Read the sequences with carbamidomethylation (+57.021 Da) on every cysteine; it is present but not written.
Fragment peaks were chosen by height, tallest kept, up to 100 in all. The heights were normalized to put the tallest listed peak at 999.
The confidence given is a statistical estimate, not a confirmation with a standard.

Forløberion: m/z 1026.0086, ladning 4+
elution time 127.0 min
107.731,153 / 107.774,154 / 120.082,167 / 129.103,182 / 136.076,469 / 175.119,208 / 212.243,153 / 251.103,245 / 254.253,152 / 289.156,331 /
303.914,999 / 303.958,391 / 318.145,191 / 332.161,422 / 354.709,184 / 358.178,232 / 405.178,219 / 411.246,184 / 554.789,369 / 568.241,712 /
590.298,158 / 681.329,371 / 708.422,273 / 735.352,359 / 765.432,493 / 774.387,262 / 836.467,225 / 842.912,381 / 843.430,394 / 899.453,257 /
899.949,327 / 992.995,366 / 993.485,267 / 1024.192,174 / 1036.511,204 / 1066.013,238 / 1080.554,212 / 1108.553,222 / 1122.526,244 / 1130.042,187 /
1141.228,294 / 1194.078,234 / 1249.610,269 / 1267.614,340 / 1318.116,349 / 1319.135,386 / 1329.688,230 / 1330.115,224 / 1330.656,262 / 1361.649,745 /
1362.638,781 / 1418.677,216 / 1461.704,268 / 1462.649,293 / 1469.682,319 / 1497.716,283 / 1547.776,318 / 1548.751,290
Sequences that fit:
  YSVW(diox)IGGSILASLSTFQQM(ox)WISKPEYDEAGPSIVHR: probable
Elemental formula: C186H278N46O57S
Calculated mass: 4099.9990 Da
Precursor mass error: +1.5 ppm
Explained intensity: 49%
Cleavages seen: 20 of 35
Protein match: Actin, gamma-enteric smooth muscle (Actg2, P63268)
Taxon: Mus musculus
Measured neutral mass: 4100.005 Da
Order taken from the database: Y1-S2, V3-W4, G6-L10, S12-L13, M19-W20, S22-K23, P24-Y26, D27-E28, P31-I33, V34-H35
Fragment ions: 1361.649 y23++ | 568.241 b4 | 765.432 y7 | 136.076 imm Y | 332.161 b3-H2O | 842.912 y15++ | 681.329 b5 | 735.352 y13++ | 1318.116 y22++ | 1267.614 y21++ | 899.949 y16++ M+1 | 1469.682 y13 | 708.422 y6 | 1461.704 y25++ | 899.453 y16++ | 251.103 b2 | 1066.013 y18++ | 1194.078 y20++ | 836.467 y8 | 1108.553 b10 | 405.178 SVW(diox) internal | 1080.554 y10 | 175.119 y1 | 318.145 VW(diox) internal | 1130.042 y19++ | 354.709 y6++ | 411.246 y3 | 120.082 imm F

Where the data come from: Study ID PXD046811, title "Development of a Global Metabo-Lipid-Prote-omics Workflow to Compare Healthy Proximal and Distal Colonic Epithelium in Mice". Sampled organism(s): Mus musculus. The digest was prepared with trypsin. Instrument = Q Exactive HF-X; fragmentation = HCD.